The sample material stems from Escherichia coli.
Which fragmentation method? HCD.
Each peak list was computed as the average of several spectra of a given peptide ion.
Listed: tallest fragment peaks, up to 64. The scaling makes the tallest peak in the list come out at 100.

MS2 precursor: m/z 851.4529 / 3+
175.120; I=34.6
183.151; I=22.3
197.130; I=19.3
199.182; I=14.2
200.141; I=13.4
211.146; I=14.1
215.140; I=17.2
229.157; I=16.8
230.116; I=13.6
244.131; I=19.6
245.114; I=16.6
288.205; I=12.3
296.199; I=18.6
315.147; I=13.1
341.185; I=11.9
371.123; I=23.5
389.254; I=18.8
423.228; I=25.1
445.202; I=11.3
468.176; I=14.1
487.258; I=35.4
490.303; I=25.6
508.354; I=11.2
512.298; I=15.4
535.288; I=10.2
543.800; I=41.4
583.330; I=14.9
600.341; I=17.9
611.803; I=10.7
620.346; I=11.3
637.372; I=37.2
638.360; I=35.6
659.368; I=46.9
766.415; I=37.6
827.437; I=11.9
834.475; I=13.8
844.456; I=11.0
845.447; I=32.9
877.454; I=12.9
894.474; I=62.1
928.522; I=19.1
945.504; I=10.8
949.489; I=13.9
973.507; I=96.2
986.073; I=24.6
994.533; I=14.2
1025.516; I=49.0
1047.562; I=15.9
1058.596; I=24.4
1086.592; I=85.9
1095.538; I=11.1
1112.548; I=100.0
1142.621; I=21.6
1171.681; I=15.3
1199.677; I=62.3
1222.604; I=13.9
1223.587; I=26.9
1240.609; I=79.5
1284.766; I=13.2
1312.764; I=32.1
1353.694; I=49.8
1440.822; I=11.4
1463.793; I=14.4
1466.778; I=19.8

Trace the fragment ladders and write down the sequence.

For the precursor at m/z 851.4529 in charge state 3+, the neutral mass is 2551.337 Da.

Take water plus a proton (19.018) as the start and read the y series from the C-terminus:
y1 175.120: +156.102 = R
y2 288.205: +113.085 = L/I
y3 389.254: +101.049 = T
y4 490.303: +101.049 = T
y5 637.372: +147.069 = F
y6 766.415: +129.043 = E
y7 894.474: +128.059 = Q
y8 1025.516: +131.042 = M
y9 1112.548: +87.032 = S
y10 1240.609: +128.061 = Q
y11 1353.694: +113.085 = L/I
y12 1466.778: +113.084 = L/I
Taking the last y ion from MH+ leaves 1085.57 = an unread stretch

Here is the b series, read from the N-terminus and starting from a proton (1.007):
b(n) 512.298: +511.291 = an unread stretch
b(n) 659.368: +147.070 = F
b(n) 845.447: +186.079 = W
b(n) 973.507: +128.060 = Q
b(n) 1086.592: +113.085 = L/I
b(n) 1199.677: +113.085 = L/I
b(n) 1312.764: +113.087 = L/I
b(n) 1440.822: +128.058 = Q

These singly charged ions give only part of the sequence: [511.291 Da]FWQLLLQSMQEFTTLR. Leu and Ile weigh the same, so both are written L.

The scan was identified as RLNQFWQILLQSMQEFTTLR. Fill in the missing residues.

511.291 = RLNQ (calculated 511.287)
Calculated mass 2551.337 Da; observed 2551.337 Da.

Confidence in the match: 0.99
Matched peaks: 175.120 -> y_1 | 197.130 -> int TL-18 | 215.140 -> int TL | 288.205 -> y_2 | 315.147 -> int WQ | 389.254 -> y_3 | 423.228 -> b_6^2 | 487.258 -> b_7^2 | 490.303 -> y_4 | 512.298 -> b_4 | 535.288 -> b_8-17^2 | 543.800 -> b_8^2 | 600.341 -> b_9^2 | 611.803 -> y_10-18^2 | 620.346 -> y_5-17 | 637.372 -> y_5 | 659.368 -> b_5 | 766.415 -> y_6 | 827.437 -> b_6-18 | 845.447 -> b_6 | 877.454 -> y_7-17 | 894.474 -> y_7 | 945.504 -> a_7 | 973.507 -> b_7 | 1025.516 -> y_8 | 1058.596 -> a_8 | 1086.592 -> b_8 | 1112.548 -> y_9 | 1171.681 -> a_9 | 1199.677 -> b_9 | 1222.604 -> y_10-18 | 1223.587 -> y_10-17 | 1240.609 -> y_10 | 1284.766 -> a_10 | 1312.764 -> b_10 | 1353.694 -> y_11 | 1440.822 -> b_11 | 1466.778 -> y_12